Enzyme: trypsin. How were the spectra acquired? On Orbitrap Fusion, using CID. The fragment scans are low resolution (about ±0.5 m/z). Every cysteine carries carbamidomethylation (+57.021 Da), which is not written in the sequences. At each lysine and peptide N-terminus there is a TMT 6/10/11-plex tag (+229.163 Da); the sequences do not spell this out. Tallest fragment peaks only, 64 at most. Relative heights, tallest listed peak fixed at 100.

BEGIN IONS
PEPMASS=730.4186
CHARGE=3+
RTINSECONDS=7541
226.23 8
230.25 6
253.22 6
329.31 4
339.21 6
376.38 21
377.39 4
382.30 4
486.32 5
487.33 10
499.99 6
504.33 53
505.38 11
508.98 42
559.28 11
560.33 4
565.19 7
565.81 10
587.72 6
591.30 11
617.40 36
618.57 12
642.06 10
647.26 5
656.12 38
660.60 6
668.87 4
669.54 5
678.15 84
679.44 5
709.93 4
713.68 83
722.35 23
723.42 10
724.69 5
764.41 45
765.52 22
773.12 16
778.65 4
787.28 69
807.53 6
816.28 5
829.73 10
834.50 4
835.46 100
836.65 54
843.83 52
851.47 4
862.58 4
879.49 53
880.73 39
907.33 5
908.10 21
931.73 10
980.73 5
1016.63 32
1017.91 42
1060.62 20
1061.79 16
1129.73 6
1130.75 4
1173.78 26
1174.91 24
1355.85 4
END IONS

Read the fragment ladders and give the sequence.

Converting the precursor at m/z 730.4186 (3+) to neutral mass gives 2188.234 Da.

y ions in order from the C-terminus, measured from water plus a proton (19.018):
y1 376.38: +357.36 = K(+229.16)
y2 504.33: +127.95 = Q
y3 617.40: +113.07 = L/I
y4 764.41: +147.01 = F
y5 879.49: +115.08 = D
y6 1016.63: +137.14 = H
y7 1129.73: +113.10 = L/I
Remaining mass between the last y ion and MH+: 1059.51 = an unresolved gap

Beginning at a proton (1.007), read the b ions from the N-terminus:
b1 329.31: +328.30 = V with the terminal +229.16
b3 559.28: +229.97 = a gap consistent with D + D, or E + T, or M + V
b4 722.35: +163.07 = Y
b5 835.46: +113.11 = L/I
b7 1060.62: +225.16 = a gap consistent with P + Q
b8 1173.78: +113.16 = L/I

So far the sequence reads V[gap 229.97]YL[gap 225.16]LHDFLQK, with masses in place of the unread parts. L stands for leucine or isoleucine, which have the same mass.

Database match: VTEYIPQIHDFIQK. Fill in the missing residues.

229.97: TE, 230.090 by calculation
225.16: PQ, 225.111 by calculation
Peptide mass: 2188.230 Da (calculated).

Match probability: 0.99
Identified fragments:
- 329.31: b1
- 376.38: y1
- 377.39: y1 isotope
- 486.32: y2-18
- 487.33: y2-17
- 504.33: y2
- 505.38: y2 isotope
- 508.98: y6^2+
- 559.28: b3
- 560.33: b3 isotope
- 565.81: y7^2+
- 617.40: y3
- 618.57: y3 isotope
- 656.12: b9^2+
- 668.87: y9-18^2+
- 678.15: y9^2+
- 713.68: b10^2+
- 722.35: b4
- 723.42: b4 isotope
- 764.41: y4
- 765.52: y4 isotope
- 787.28: b11^2+
- 834.50: b12-18^2+
- 835.46: b5
- 836.65: b5 isotope
- 843.83: b12^2+
- 862.58: y5-17
- 879.49: y5
- 907.33: b13^2+
- 1016.63: y6
- 1060.62: b7
- 1061.79: b7 isotope
- 1129.73: y7
- 1130.75: y7 isotope
- 1173.78: b8
- 1174.91: b8 isotope